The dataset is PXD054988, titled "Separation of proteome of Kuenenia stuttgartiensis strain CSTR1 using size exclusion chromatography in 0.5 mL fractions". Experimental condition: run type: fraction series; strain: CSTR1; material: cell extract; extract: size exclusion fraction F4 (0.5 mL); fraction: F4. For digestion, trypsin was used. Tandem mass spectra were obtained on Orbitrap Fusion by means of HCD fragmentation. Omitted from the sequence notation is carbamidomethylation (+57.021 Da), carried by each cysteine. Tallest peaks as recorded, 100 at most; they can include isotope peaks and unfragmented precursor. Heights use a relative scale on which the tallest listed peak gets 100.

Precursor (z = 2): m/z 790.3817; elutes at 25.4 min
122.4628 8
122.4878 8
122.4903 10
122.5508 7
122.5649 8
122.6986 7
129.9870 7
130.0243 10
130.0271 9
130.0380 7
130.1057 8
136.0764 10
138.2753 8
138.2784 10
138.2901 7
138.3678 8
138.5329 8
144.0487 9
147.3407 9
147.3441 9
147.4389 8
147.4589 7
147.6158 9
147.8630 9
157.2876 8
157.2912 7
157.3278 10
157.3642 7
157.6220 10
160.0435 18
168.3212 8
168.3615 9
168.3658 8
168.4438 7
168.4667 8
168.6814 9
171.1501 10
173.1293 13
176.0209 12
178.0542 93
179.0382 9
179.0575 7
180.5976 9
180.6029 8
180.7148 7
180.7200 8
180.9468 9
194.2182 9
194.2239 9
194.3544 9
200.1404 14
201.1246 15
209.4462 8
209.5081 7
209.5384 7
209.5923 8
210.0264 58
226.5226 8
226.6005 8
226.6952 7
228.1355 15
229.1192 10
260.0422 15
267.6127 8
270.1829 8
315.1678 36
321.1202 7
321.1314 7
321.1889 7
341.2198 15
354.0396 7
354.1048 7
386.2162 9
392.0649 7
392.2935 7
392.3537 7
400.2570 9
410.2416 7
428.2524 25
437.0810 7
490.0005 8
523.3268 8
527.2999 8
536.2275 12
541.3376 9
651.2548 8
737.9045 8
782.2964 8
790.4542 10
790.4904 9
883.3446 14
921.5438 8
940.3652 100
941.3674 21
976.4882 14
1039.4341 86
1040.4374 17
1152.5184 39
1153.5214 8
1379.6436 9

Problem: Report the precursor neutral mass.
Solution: Result 1578.749 Da; calc: (m/z − 1.00728) × 2.

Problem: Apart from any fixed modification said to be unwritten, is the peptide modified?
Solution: No, nothing to report.

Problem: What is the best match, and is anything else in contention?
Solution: TVNLLVGTMDCNSR
Reliability: confident, 99%

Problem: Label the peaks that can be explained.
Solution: a(2) = 173.1293, b(2) = 201.1246, int LVG = 270.1829, b(3) = 315.1678, int NLL = 341.2198, a(4) = 400.2570, b(4)-H2O = 410.2416, b(4) = 428.2524, b(5)-H2O = 523.3268, y(4) = 536.2275, b(5) = 541.3376, y(5) = 651.2548, y(6) = 782.2964, y(7) = 883.3446, y(8) = 940.3652, y(8) M+1 = 941.3674, y(9) = 1039.4341, y(9) M+1 = 1040.4374, y(10) = 1152.5184, y(10) M+1 = 1153.5214, y(12) = 1379.6436